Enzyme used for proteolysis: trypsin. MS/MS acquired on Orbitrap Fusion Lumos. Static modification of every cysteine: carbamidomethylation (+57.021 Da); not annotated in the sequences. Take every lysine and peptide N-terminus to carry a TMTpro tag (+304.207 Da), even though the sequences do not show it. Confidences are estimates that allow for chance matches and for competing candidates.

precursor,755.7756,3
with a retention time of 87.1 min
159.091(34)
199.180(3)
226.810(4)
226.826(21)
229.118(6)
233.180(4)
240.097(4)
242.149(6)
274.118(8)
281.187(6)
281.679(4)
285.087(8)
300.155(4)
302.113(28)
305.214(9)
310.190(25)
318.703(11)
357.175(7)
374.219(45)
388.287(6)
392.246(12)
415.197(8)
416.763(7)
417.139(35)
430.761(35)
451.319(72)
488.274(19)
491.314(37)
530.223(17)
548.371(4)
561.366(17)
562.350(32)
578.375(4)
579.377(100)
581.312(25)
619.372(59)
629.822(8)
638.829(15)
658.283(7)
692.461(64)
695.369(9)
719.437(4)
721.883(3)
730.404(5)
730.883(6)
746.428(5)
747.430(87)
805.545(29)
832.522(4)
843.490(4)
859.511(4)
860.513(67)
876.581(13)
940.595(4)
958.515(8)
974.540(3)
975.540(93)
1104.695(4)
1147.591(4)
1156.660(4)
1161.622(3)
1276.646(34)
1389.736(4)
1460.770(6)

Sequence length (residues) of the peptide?
14 residues.

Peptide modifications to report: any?
No, none.

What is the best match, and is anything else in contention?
{"SVQQIDWDLALIQK": "99%"}

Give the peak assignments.
y(1)	451.319
y(2)	579.377
y(3)	692.461
y(4)	805.545
y(5)	876.581
y(7)	1104.695
b(1)	392.246
b(2)	491.314
b(3)	619.372
b(4)	747.430
b(5)	860.513
b(6)	975.540
b(7)	1161.622
b(8)	1276.646
b(9)	1389.736
b(10)	1460.770
y(2)-H2O	561.366
y(2)-NH3	562.350
y(2)-NH3^2	281.679
b(4)-NH3	730.404
b(5)-NH3	843.490
b(6)-NH3	958.515
a(4)	719.437
a(5)	832.522
internal ID	229.118
internal QI	242.149
internal DW-CO	274.118
internal DLA	300.155
internal DW	302.113
internal QID	357.175
internal IDW	415.197
internal DWD	417.139
internal IDWD	530.223
immonium W	159.091
tag ion	305.214

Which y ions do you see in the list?
y1, y2, y3, y4, y5 and y7.